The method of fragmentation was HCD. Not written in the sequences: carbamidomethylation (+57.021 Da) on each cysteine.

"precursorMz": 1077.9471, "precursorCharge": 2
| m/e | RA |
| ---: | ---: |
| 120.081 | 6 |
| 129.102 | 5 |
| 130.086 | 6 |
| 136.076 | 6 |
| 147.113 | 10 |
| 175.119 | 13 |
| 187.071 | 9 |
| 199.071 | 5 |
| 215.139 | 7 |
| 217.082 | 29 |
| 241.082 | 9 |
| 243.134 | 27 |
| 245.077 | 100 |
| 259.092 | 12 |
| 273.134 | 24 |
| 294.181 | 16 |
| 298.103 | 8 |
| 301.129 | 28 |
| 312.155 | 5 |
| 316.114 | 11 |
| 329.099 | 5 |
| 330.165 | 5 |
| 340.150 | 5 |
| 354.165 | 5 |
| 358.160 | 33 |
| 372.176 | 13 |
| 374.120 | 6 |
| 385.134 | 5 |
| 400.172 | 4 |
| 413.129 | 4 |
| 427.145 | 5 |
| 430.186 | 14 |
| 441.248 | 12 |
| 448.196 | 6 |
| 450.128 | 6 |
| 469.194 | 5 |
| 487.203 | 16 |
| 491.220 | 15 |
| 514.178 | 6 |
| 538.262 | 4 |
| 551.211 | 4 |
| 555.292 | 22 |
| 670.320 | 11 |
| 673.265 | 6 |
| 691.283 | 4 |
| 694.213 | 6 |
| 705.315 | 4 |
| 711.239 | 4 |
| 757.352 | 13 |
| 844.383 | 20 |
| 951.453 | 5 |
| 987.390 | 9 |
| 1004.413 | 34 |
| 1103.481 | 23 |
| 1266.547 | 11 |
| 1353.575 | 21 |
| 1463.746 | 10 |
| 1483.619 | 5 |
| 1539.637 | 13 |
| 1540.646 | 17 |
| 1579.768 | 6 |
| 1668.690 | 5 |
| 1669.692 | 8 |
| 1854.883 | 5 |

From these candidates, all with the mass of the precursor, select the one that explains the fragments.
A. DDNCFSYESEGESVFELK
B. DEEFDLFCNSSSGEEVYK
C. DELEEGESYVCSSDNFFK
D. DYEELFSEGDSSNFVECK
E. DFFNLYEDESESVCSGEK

C.

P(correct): 0.99
Annotated peaks:
147.113  y1 +K
294.181  y2 +F
441.248  y3 +F
555.292  y4 +N
670.320  y5 +D
757.352  y6 +S
844.383  y7 +S
1004.413  y8 +C
1103.481  y9 +V
1266.547  y10 +Y
1353.575  y11 +S
1539.637  y13 +GE
1668.690  y14 +E
245.077  b2 +DE
358.160  b3 +L
487.203  b4 +E
673.265  b6 +EG
129.102  y1-18
130.086  y1-17
538.262  y4-17
987.390  y8-17
340.150  b3-18
469.194  b4-18
217.082  a2
330.165  a3
187.071  internal EG
215.139  internal EL-28
241.082  internal EE-18
243.134  internal EL
259.092  internal EE
298.103  internal EEG-18
316.114  internal EEG
354.165  internal ELE-18
372.176  internal ELE
450.128  internal CSSD
120.081  immonium F
136.076  immonium Y
1540.646  y13 iso1
1669.692  y14 iso1